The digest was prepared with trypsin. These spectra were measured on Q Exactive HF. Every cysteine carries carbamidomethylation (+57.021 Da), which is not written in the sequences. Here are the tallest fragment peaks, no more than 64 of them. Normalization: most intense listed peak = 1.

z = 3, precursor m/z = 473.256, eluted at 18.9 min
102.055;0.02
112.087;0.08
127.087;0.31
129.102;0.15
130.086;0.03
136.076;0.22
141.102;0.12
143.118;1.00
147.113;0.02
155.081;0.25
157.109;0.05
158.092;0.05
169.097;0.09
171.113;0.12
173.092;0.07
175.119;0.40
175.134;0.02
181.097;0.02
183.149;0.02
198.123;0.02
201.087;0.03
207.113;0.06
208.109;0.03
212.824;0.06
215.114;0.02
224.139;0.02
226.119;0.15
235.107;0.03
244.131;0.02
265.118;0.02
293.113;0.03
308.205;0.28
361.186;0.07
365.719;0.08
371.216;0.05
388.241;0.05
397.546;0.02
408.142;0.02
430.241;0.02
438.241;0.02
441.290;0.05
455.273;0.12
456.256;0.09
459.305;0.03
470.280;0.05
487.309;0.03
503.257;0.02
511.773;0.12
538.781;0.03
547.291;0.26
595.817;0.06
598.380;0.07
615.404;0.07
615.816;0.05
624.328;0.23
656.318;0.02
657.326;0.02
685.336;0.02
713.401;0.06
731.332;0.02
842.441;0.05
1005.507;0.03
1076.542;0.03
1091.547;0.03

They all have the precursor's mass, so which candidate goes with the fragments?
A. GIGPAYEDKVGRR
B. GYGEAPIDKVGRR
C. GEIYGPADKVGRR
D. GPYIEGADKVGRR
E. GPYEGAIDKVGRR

Candidate A. Per candidate, the matched b and y ions number 12 for A, 6 for B, 6 for C, 7 for D and 7 for E.

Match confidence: firm
Matched peaks:
imm E 102.055
imm R-17 112.087
GP-28 internal 127.087
imm Y 136.076
PA-28 internal 141.102
a2 143.118
GP internal 155.081
y1-18 157.109
y1-17 158.092
PA internal 169.097
b2 171.113
y1 175.119
AY-28 internal 207.113
GPA internal 226.119
AY internal 235.107
DK internal 244.131
YE-28 internal 265.118
YE internal 293.113
y5^2 308.205
y6^2 365.719
y3-17 371.216
y3 388.241
y10^3 397.546
YED internal 408.142
y7^2 430.241
KVGR internal 441.290
y4-17 470.280
y4 487.309
y8-17^2 503.257
y8^2 511.773
y9-17^2 538.781
y9^2 547.291
y10^2 595.817
y5-17 598.380
y5 615.404
y11-17^2 615.816
y11^2 624.328
y6-17 713.401
y7-17 842.441
y8-17 1005.507
y9-17 1076.542